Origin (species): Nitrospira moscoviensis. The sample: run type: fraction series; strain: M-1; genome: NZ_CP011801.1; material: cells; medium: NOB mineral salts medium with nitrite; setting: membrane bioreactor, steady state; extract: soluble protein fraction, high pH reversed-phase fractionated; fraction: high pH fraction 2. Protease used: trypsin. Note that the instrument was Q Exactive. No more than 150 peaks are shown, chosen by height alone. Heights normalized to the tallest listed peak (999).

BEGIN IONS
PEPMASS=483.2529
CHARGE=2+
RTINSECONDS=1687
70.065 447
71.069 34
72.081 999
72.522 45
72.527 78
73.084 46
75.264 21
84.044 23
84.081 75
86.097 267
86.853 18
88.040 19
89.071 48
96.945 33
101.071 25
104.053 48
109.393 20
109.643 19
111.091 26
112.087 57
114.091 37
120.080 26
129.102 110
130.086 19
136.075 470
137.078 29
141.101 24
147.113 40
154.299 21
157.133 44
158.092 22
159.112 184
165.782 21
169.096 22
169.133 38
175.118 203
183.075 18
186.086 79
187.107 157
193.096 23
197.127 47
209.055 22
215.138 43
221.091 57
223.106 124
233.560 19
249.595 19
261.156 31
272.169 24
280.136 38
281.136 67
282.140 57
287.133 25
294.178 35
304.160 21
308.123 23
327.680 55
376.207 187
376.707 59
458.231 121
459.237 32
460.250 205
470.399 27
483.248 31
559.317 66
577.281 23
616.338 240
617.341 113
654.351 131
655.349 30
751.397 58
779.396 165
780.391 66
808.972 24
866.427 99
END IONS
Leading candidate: VSYGVGVER
Confidence: very strong
Close rivals: none
Mods: none
Precursor error: -6.8 ppm
Matched intensity: 51%
Backbone bonds with an ion: 7 of 8
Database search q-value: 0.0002
Measured neutral mass: 964.491 Da
Annotated peaks:
Imm-V	72.08
Imm-Y	136.08
y6	616.34
y4	460.25
y1	175.12
a2	159.11
y7	779.40
b2	187.11
y6 isotope	617.34
y8	866.43
y5	559.32
Imm-R-NH3	112.09
int YG	221.09
Imm-V isotope	73.08
Imm-Y isotope	137.08
y2-NH3	287.13
int SYG	308.12
int YG-CO	193.10
Imm-E-H2O	84.04
y1-NH3	158.09
b2-H2O	169.10
y2	304.16